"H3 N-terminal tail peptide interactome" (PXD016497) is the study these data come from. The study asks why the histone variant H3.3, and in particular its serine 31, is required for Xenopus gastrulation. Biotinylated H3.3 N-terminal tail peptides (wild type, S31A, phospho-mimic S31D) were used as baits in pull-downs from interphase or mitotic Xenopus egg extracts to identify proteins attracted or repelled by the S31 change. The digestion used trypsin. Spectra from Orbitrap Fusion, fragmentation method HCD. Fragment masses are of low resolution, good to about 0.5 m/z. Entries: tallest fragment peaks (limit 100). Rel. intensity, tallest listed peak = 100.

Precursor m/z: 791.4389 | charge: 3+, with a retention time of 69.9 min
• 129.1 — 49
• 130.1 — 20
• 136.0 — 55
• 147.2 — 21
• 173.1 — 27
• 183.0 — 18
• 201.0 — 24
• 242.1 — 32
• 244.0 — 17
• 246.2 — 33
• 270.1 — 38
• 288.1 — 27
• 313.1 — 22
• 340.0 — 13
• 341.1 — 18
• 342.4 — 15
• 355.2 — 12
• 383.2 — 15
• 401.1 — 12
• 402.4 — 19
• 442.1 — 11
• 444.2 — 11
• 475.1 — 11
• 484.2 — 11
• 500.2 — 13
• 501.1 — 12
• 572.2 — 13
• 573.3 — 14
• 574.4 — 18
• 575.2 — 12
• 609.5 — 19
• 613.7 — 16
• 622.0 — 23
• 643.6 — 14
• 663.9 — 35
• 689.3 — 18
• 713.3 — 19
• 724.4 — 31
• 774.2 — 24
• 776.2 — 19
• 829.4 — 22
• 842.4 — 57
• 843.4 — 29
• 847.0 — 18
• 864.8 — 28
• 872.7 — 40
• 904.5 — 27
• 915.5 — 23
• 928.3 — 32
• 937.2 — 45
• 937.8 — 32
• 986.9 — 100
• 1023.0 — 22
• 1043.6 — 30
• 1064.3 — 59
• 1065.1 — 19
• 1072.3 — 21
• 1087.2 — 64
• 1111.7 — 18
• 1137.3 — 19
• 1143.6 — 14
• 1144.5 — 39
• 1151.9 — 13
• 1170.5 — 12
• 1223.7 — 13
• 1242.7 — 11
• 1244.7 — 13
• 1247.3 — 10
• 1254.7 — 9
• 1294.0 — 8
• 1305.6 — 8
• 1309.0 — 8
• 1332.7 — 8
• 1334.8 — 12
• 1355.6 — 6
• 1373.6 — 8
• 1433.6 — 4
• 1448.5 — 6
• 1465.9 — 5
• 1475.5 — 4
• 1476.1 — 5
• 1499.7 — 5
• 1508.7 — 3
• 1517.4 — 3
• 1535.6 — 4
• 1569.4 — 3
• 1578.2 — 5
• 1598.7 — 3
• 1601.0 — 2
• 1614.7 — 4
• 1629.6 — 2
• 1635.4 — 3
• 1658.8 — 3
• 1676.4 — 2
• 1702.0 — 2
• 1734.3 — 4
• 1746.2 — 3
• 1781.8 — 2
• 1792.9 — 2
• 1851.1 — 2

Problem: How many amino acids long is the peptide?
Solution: 23 residues.

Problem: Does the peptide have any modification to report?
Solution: No, there is none to report.

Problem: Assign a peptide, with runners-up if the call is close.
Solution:
1) VTSLVESGVKEGASLLLDGRDVK: 0.99

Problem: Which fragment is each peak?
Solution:
986.9 y19^2
1064.3 b21^2
842.4 b17^2
129.1 y1-H2O
937.2 y18^2
872.7 y17^2
270.1 b3-H2O
663.9 b14-H2O^2
246.2 y2
928.3 b19^2 or y18-H2O^2
173.1 a2
288.1 b3
201.0 b2
915.5 y8
829.4 y16^2
147.2 y1
1137.3 y22^2
1111.7 b11-H2O
689.3 y6
183.0 b2-H2O
574.4 y5
383.2 b4-H2O
500.2 b5 or y4-NH3
401.1 b4

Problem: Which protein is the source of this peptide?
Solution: Methylmalonate-semialdehyde/malonate-semialdehyde dehydrogenase [acylating], mitochondrial (aldh6a1.L, Q2VPL8), residues 355 to 377; the same sequence is also encoded elsewhere (other genes: 1).

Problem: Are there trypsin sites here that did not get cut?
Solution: 2 missed: after K10 and R20.

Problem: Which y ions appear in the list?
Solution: y1, y2, y5, y6, y8, y16, y17, y18, y19 and y22.

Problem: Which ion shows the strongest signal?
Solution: It is y19^2 at m/z 986.9: the last 19 residues (VESGVKEGASLLLDGRDVK), charge 2+.